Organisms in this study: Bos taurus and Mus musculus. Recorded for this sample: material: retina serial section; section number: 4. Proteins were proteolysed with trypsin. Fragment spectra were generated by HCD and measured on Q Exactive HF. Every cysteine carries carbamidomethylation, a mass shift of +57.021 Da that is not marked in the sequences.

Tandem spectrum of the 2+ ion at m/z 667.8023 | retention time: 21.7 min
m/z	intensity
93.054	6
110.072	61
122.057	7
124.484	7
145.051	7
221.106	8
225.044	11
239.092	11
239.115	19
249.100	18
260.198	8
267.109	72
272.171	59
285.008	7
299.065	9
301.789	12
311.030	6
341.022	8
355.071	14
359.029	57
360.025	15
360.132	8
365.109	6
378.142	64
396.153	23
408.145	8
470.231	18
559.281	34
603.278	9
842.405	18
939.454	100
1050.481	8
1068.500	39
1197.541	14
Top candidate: HEEPPADSAEPR - near certain, 99%
Calculated mass: 1333.5899 Da | Source protein: Tubby-related protein 1 (Tulp1, Q9Z273) | Measured neutral mass: 1333.590 Da | Order not shown by the fragments: P5-D7, S8-E10, P11-R12
Ions assigned: y_9 at 939.45; b_2 at 267.11; b_3-H2O at 378.14; imm(H) at 110.07; y_2 at 272.17; y_10 at 1068.50; y_5 at 559.28; b_3 at 396.15; a_2 at 239.12; y_8 at 842.41; y_9 2+ at 470.23; b_2-H2O at 249.10; y_11 at 1197.54; y_10-H2O at 1050.48